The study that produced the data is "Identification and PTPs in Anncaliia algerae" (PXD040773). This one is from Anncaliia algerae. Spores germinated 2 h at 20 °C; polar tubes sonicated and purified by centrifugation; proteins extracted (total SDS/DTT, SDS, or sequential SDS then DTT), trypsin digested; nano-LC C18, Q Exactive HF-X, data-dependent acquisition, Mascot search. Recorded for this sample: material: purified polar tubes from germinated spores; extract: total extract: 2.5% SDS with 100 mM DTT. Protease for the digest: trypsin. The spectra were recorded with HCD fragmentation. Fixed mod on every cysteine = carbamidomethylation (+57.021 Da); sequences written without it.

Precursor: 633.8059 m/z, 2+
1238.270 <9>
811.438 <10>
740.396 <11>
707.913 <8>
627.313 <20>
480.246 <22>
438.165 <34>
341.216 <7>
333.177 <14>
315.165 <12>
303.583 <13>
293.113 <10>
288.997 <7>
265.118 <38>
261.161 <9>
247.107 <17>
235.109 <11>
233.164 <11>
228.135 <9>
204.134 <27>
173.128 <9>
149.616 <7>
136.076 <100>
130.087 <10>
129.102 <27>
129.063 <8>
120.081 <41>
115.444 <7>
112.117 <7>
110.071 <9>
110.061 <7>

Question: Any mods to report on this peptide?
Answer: The answer is no.

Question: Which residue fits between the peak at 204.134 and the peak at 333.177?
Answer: The separation is 129.043, consistent with glutamate (E) at residue mass 129.043.

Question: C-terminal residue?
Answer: Residue: lysine (K).

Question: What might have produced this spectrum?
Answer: EYYALFFEGK
Probability: 99%
Other contenders: none

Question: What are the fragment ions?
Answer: 204.134 y2+; 333.177 y3+; 480.246 y4+; 627.313 y5+; 740.396 y6+; 811.438 y7+; 293.113 b2+; 129.102 y1-H2O+; 130.087 y1-NH3+; 315.165 y3-H2O+; 438.165 b3-H2O+; 265.118 a2+; 233.164 internal LF-CO; 235.109 internal YA; 261.161 internal LF; 120.081 Imm-F; 136.076 Imm-Y